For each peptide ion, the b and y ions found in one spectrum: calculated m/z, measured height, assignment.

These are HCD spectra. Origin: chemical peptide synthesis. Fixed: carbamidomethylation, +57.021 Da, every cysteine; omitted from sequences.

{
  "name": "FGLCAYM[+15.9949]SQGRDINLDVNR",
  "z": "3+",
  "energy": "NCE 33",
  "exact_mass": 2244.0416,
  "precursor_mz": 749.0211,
  "Mz": [884.426,964.441,848.907,205.097,388.230,767.376,693.858,1049.494,318.181,730.384,586.313,843.468,175.119,1020.983,650.342,503.257,958.495,616.341,478.212,289.162,549.249,557.802],
  "height": [1.000,0.991,0.850,0.525,0.509,0.451,0.446,0.312,0.188,0.186,0.173,0.157,0.139,0.137,0.101,0.100,0.074,0.072,0.068,0.046,0.037,0.031],
  "assignment": ["y15++","y16++","y14++","b2","y3","y13++","y12++","y18++","b3","y6","y10++","y7","y1","y17++","y11++","y4","y8","y5","b4","y2","b5","y9++"]
}

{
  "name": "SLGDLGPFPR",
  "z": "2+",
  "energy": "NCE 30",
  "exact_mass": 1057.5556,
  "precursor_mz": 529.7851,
  "Mz": [858.447,573.314,686.398,201.123,516.293,373.172,801.425,272.172,258.145,486.256,543.277,343.703,175.119,419.240,971.531,287.161,429.727,787.398],
  "height": [1.000,0.565,0.329,0.275,0.234,0.113,0.112,0.075,0.050,0.039,0.018,0.014,0.012,0.011,0.006,0.003,0.003,0.002],
  "assignment": ["y8","y5","y6","b2","y4","b4","y7","y2","b3","b5","b6","y6++","y1","y3","y9","y5++","y8++","b8"]
}

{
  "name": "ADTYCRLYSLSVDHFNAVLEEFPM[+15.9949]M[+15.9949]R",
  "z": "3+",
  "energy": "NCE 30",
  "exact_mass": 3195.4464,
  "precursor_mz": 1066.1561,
  "Mz": [1007.460,971.941,841.386,1056.994,914.920,1544.705,1084.480,1043.462,1243.578,1113.536,971.396,713.311,1242.579,566.242,1429.678,1183.549,1178.057,1368.629,1330.610,826.882,1130.494,1254.586,175.119,977.445,767.314,880.398,1215.577,288.119,1515.697,1077.503,715.343,187.071],
  "height": [1.000,0.735,0.698,0.557,0.493,0.458,0.368,0.327,0.297,0.237,0.237,0.212,0.204,0.168,0.164,0.156,0.147,0.126,0.115,0.112,0.102,0.100,0.083,0.072,0.068,0.067,0.060,0.028,0.028,0.024,0.018,0.016],
  "assignment": ["b17++","b16++","b14++","b18++","b15++","b13","y8","b8","b10","b19++","y7","y5","b21++","y4","b12","y9","b20++","y11","b11","y13++","b9","y10","y1","y16++","b6","b7","y20++","b3","y12","y18++","b12++","b2"]
}

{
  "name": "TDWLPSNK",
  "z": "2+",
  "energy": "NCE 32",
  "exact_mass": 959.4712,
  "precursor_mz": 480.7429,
  "Mz": [445.241,744.404,217.082,558.325,403.161,147.113,348.188,261.156,859.431,516.245],
  "height": [1.000,0.230,0.214,0.210,0.182,0.132,0.079,0.072,0.044,0.039],
  "assignment": ["y4","y6","b2","y5","b3","y1","y3","y2","y7","b4"]
}

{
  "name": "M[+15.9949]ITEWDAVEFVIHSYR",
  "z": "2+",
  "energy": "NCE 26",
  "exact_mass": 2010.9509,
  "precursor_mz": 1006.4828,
  "Mz": [1050.537,562.273,675.357,1335.669,876.423,261.127,425.214,1149.605,921.494,1521.749,491.217,1220.642,761.378,362.174,774.426,792.323],
  "height": [1.000,0.972,0.772,0.734,0.674,0.584,0.557,0.452,0.451,0.375,0.373,0.357,0.204,0.187,0.143,0.136],
  "assignment": ["y8","y4","y5","y11","y14++","b2","y3","y9","y7","y12","b4","y10","y12++","b3","y6","b6"]
}

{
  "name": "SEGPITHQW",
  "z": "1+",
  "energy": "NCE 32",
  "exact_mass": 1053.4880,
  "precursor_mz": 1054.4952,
  "Mz": [470.215,850.405,722.347,571.262,838.421,333.156,781.399,585.288,484.240,217.082],
  "height": [1.000,0.734,0.718,0.613,0.487,0.368,0.223,0.157,0.069,0.040],
  "assignment": ["y3","b8","b7","y4","y7","y2","y6","b6","b5","b2"]
}

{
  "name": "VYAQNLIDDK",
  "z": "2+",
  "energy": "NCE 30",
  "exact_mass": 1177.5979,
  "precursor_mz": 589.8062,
  "Mz": [916.473,263.139,917.473,717.378,377.167,1079.537,845.436,490.251,262.140,603.335,334.176,147.113,540.272,689.362,458.740,423.222,462.235,576.278,802.446],
  "height": [1.000,0.397,0.309,0.240,0.206,0.203,0.165,0.152,0.148,0.088,0.066,0.044,0.042,0.021,0.019,0.019,0.015,0.011,0.005],
  "assignment": ["y8","b2","b8","y6","y3","y9","y7","y4","y2","y5","b3","y1","y9++","b6","y8++","y7++","b4","b5","b7"]
}